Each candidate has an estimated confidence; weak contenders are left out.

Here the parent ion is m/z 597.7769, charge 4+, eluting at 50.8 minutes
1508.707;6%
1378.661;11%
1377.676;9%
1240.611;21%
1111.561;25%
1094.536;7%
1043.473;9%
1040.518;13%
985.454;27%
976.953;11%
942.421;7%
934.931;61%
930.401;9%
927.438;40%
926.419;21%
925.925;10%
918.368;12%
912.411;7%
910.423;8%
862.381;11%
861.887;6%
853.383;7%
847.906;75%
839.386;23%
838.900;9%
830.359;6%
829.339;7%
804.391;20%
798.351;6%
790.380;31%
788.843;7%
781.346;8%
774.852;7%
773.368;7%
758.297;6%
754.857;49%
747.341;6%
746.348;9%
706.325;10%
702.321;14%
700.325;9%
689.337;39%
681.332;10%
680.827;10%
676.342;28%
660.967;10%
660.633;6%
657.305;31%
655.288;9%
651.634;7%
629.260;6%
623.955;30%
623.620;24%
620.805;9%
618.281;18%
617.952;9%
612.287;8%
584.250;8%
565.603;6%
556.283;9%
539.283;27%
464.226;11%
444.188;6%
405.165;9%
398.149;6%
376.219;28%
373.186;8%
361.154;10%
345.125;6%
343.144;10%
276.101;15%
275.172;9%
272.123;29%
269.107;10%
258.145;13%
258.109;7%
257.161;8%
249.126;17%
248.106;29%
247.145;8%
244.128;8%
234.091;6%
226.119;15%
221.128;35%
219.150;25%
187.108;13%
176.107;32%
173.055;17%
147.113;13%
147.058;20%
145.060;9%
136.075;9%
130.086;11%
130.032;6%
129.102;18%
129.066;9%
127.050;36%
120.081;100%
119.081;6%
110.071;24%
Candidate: GDVFTC[Propionamide]SVMHEALHNHYTQK [strong]
Precursor error: -0.1 ppm
Intensity explained: 77%
Cleavages seen: 18 of 19
Stretches of unproven order: G1-D2
Peaks accounted for: [(110.071, "H immonium"), (120.081, "F immonium"), (129.102, "y1-18"), (130.086, "y1-17"), (136.075, "Y immonium"), (145.060, "a2"), (147.113, "y1"), (173.055, "b2"), (187.108, "internal SV"), (219.150, "internal VF-28"), (221.128, "internal FT-28"), (226.119, "y5^3+"), (244.128, "a3"), (247.145, "internal VF"), (248.106, "internal TC[Propionamide]-28"), (249.126, "internal FT"), (257.161, "y2-18"), (258.145, "y2-17"), (269.107, "internal MH"), (272.123, "b3"), (275.172, "y2"), (276.101, "internal TC[Propionamide]"), (343.144, "internal C[Propionamide]SV-18"), (361.154, "internal C[Propionamide]SV"), (376.219, "y3"), (398.149, "internal MHE"), (464.226, "y7^2+"), (539.283, "y4"), (556.283, "y9^2+"), (565.603, "y14^3+"), (612.287, "y10-17^2+"), (620.805, "y10^2+"), (623.620, "y15^3+"), (623.955, "y15^3+ isotope"), (657.305, "y16^3+"), (676.342, "y5"), (680.827, "y11-17^2+"), (681.332, "y11-17^2+ isotope"), (689.337, "y11^2+"), (706.325, "y17^3+"), (746.348, "y12-17^2+"), (754.857, "y12^2+"), (773.368, "y6-17"), (790.380, "y6"), (804.391, "y13^2+"), (838.900, "y14-18^2+"), (839.386, "y14-17^2+"), (847.906, "y14^2+"), (862.381, "b8-18"), (910.423, "y7-17"), (925.925, "y15-18^2+"), (926.419, "y15-17^2+"), (927.438, "y7"), (934.931, "y15^2+"), (976.953, "y16-17^2+"), (985.454, "y16^2+"), (1040.518, "y8"), (1094.536, "y9-17"), (1111.561, "y9"), (1240.611, "y10"), (1377.676, "y11"), (1508.707, "y12")]

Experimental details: The sample was prepared from Rattus norvegicus. Proteins were cut into peptides with trypsin. How were the spectra acquired? On Orbitrap Exploris 480, using HCD.